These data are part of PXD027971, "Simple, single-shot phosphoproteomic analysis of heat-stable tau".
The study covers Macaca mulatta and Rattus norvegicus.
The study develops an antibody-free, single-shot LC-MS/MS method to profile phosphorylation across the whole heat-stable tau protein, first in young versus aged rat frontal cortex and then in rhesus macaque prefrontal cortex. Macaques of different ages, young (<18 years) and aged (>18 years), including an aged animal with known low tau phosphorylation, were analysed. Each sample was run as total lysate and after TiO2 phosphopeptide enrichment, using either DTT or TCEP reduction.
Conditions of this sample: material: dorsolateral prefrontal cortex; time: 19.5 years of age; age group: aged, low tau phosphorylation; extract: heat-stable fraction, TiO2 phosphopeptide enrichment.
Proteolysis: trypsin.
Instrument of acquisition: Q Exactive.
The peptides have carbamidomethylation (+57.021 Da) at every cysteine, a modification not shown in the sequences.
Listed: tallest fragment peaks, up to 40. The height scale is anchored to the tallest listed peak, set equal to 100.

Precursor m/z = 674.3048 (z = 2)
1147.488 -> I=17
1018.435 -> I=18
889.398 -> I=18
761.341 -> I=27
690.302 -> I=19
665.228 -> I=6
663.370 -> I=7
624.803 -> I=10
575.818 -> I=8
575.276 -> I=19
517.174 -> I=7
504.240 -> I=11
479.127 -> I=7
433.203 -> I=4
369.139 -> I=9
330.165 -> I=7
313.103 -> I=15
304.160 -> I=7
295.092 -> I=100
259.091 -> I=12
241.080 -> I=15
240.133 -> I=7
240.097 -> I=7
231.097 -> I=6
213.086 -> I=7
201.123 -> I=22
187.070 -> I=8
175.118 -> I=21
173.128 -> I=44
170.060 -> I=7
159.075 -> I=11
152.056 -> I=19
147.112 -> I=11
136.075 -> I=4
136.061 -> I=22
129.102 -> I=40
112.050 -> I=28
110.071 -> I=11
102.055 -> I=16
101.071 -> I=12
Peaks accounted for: y1+ +R 175.118, y2+ +E 304.160, y3+ +E 433.203, y4+ +A 504.240, y5+ +A 575.276, y6+ +D 690.302, y7+ +A 761.341, y8+ +Q 889.398, y9+ +E 1018.435, y10+ +Q(deam) 1147.488, b2+ +SL 201.123, b3+ +Q(deam) 330.165, a2+ 173.128, immonium Q 101.071, immonium E 102.055
What it could be:
* SLQ(deam)EQADAAEER 0.99
Modifications: deamidation on Q3
Molecular formula: C53H86N16O25
Measured neutral mass: 1346.595 Da